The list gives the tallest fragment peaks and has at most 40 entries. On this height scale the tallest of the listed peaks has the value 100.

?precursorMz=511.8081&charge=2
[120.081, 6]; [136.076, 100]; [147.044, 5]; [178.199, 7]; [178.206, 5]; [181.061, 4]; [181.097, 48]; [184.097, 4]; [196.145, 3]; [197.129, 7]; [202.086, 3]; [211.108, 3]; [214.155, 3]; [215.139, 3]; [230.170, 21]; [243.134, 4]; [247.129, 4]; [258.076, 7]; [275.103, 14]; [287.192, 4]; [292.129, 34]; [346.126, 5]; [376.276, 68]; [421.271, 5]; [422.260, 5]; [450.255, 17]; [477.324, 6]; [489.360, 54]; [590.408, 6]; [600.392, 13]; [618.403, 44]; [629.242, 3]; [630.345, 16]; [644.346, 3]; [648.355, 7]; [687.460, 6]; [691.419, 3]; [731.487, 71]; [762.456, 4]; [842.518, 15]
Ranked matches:
1. YAGLLEK(+229.16) [35%]
2. YAGLELK(+229.16) [30%]
These differ by one swap of neighbours.
Measured neutral mass: 1021.602 Da
Ion assignments (first sequence):
| m/z | ion |
|---|---|
| 136.076 | immonium Y |
| 215.139 | int(LE-CO) |
| 230.170 | tag ion |
| 243.134 | int(LE) |
| 292.129 | b3 |
| 376.276 | y1 |
| 421.271 | y6-H2O++ |
| 600.392 | y3-H2O |
| 618.403 | y3 |
| 731.487 | y4 |
| 842.518 | y6-NH3 |

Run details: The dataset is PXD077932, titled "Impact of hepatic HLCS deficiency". In terms of species, the sample is from Mus musculus. The sample: run type: fraction series; material: liver; genotype: Hlcs floxed; time: 24 h fasted; tmt mix: eGFP-injected control and iCre-injected Hlcs liver knockout; fraction: 18. The digest was prepared with trypsin. Fragmentation by HCD; spectra measured on Orbitrap Fusion Lumos.